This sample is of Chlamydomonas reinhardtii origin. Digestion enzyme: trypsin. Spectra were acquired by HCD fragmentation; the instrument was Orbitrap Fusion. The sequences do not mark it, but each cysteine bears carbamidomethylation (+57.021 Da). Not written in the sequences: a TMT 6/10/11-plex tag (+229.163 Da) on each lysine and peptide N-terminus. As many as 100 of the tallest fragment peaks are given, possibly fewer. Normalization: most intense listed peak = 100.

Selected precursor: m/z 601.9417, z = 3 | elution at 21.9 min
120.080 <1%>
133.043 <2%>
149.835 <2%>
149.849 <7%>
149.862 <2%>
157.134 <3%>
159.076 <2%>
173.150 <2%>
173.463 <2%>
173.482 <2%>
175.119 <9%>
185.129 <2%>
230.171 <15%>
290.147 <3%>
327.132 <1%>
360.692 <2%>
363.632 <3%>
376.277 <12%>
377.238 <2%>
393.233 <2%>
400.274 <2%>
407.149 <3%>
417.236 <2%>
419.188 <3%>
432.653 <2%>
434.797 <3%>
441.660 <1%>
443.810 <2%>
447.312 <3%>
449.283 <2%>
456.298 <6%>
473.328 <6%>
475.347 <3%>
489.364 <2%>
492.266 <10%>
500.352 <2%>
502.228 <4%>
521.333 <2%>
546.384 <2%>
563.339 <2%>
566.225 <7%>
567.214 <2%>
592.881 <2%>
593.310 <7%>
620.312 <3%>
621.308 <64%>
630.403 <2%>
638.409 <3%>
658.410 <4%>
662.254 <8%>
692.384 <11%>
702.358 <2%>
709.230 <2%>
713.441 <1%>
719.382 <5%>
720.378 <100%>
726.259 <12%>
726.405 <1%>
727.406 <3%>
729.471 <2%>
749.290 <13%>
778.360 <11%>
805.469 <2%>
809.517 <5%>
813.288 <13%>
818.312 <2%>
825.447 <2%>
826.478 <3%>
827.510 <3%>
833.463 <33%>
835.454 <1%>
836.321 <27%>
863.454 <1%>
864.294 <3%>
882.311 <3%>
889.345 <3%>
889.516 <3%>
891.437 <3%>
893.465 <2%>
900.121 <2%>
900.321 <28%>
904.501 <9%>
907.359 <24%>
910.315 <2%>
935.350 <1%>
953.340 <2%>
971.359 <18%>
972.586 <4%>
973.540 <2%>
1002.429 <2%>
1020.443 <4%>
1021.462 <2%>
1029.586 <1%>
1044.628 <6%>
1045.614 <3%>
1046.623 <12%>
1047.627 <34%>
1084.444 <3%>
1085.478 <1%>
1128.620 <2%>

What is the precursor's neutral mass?
1802.803 Da, from (m/z − 1.00728) × 3.

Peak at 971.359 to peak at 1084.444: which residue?
The distance between the peaks is 113.085, which fits the residue mass of leucine or isoleucine (L/I), 113.084.

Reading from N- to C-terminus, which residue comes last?
Arginine (R)

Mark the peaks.
120.080  F immonium
133.043  C(cam) immonium
157.134  internal LA-CO
159.076  internal AS
175.119  y(1)
185.129  internal LA
230.171  cleaved tag
290.147  y(2)
363.632  y(5)^2
377.238  b(1)
407.149  y(6)^2
419.188  y(3)
441.660  y(7)-H2O^2
492.266  b(2)
502.228  y(4)-CH4SO
566.225  y(4)
593.310  a(3)
621.308  b(3)
662.254  y(5)-CH4SO
692.384  a(4)
709.230  y(5)-NH3
720.378  b(4)
726.259  y(5)
749.290  y(6)-CH4SO
805.469  a(5)
813.288  y(6)
833.463  b(5)
836.321  y(7)-CH4SO
882.311  y(7)-H2O
900.321  y(7)
904.501  b(6)
907.359  y(8)-CH4SO
953.340  y(8)-H2O
971.359  y(8)
1020.443  y(9)-CH4SO
1084.444  y(9)

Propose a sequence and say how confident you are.
FDEVLASSCM(ox)EDR
Certainty: 99%